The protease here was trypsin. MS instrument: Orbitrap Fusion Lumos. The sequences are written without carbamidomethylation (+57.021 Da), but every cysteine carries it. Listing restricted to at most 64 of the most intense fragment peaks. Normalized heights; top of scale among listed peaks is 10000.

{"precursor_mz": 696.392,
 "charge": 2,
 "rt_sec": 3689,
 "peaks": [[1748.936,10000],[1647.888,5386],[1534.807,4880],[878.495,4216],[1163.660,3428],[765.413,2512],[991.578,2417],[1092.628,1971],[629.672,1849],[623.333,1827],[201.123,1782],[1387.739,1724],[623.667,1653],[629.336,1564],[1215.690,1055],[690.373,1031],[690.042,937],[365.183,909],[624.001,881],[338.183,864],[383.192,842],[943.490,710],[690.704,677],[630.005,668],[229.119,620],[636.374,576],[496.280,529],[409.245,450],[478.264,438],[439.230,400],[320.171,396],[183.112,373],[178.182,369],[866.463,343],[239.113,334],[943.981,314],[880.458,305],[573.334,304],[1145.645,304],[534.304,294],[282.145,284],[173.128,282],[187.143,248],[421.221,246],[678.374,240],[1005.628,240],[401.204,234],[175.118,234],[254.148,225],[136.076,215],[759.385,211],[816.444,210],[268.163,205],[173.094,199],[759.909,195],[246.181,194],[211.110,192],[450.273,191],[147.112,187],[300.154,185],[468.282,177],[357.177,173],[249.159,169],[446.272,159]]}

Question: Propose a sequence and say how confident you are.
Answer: EVATLIENLYVK
Certainty: 0.99

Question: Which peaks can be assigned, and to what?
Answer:
136.076 → imm(Y)
147.112 → y1+
201.123 → a2+
211.110 → b2-H2O+
229.119 → b2+
246.181 → y2+
282.145 → b3-H2O+
300.154 → b3+
357.177 → int. IEN
383.192 → b4-H2O+
401.204 → b4+
409.245 → y3+
496.280 → b5-H2O+
573.334 → y10-H2O++
636.374 → y5+
765.413 → y6+
878.495 → y7+
991.578 → y8+
1092.628 → y9+
1145.645 → y10-H2O+
1163.660 → y10+